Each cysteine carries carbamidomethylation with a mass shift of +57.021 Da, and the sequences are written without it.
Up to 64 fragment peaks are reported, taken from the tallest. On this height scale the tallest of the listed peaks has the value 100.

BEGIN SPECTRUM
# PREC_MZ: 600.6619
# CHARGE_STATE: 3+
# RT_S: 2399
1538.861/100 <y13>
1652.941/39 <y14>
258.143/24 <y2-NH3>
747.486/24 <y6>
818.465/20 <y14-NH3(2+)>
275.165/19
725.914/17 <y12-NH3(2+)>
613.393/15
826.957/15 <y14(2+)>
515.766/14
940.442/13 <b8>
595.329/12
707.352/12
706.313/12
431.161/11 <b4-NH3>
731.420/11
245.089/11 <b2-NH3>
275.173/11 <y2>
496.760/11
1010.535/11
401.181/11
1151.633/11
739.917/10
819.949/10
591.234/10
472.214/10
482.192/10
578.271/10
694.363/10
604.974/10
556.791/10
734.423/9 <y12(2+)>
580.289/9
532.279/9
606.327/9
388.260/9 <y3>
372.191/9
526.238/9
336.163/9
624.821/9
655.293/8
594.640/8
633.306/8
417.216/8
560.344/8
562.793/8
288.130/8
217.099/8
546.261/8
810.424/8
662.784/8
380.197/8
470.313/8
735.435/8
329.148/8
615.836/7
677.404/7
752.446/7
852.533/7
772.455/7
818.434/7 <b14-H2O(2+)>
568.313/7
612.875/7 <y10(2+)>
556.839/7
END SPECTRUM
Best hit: FNADQLNHLFVLIQK
Chance of being right: 0.99
PTMs: none | Theoretical neutral mass: 1798.9730 Da | Precursor error: -5.1 ppm | Share of listed intensity explained: 41% | Cleavages seen: 8 of 14 | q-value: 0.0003 | Organism: Mus musculus | Residues the ladder does not order: D4-Q5, L6-H8, F10-L12, Q14-K15

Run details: The sample was taken from Mus musculus. Sample details: material: bone marrow myeloma cells; treatment: immunoprecipitation with anti-YBX1 antibody; extract: YBX1 immunoprecipitate, in-gel trypsin digest. Proteins were digested with trypsin. MS2 spectra: CID, acquired on Q Exactive HF.